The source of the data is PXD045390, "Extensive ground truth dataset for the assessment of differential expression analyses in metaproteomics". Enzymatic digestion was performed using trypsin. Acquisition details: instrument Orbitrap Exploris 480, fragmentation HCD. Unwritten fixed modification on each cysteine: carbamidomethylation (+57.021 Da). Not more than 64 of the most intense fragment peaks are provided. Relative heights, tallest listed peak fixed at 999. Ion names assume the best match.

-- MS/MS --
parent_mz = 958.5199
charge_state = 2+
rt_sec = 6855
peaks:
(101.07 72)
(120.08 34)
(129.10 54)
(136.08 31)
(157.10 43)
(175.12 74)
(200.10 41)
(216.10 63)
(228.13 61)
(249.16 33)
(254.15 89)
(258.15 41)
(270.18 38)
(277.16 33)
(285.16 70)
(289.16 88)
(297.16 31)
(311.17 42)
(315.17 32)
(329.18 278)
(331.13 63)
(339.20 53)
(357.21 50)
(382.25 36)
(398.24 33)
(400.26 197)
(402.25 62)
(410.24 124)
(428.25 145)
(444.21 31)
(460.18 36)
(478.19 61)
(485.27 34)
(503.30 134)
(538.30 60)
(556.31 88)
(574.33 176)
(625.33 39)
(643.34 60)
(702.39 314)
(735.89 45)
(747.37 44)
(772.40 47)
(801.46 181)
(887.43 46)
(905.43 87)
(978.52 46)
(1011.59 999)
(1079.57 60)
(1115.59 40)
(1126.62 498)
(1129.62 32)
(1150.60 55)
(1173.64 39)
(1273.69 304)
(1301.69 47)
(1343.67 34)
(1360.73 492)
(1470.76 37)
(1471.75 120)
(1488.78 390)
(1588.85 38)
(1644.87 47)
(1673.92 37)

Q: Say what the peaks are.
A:
175.12,y1+ +R
289.16,y2+ +N
402.25,y3+ +I
503.30,y4+ +T
574.33,y5+ +A
702.39,y6+ +Q
801.46,y7+ +V
1011.59,y9+ +PI
1126.62,y10+ +D
1273.69,y11+ +F
1360.73,y12+ +S
1488.78,y13+ +Q
1644.87,y15+ +GV
329.18,b4+
428.25,b5+ +V
556.31,b6+ +Q
643.34,b7+ +S
905.43,b9+ +FD
1115.59,b11+ +PI
1470.76,y13-H2O+
1471.75,y13-NH3+
735.89,y13-H2O++
254.15,b3-H2O+
311.17,b4-H2O+
410.24,b5-H2O+
538.30,b6-H2O+
625.33,b7-H2O+
772.40,b8-H2O+
887.43,b9-H2O+
400.26,a5+
129.10,internal GV-CO
157.10,internal GV
200.10,internal QA
216.10,internal QS
228.13,internal VQ
258.15,internal SLG
270.18,internal LGV
285.16,internal GVQ
297.16,internal VQS-H2O
315.17,internal VQS
357.21,internal SLGV
398.24,internal LGVQ
478.19,internal QSFD
101.07,Imm-Q
120.08,Imm-F

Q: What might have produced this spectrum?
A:
#1 ASLGVQSFDPIVQATINR	0.99

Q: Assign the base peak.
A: Peak m/z 1011.59 -> y9+: the last 9 residues (PIVQATINR), charge 1+.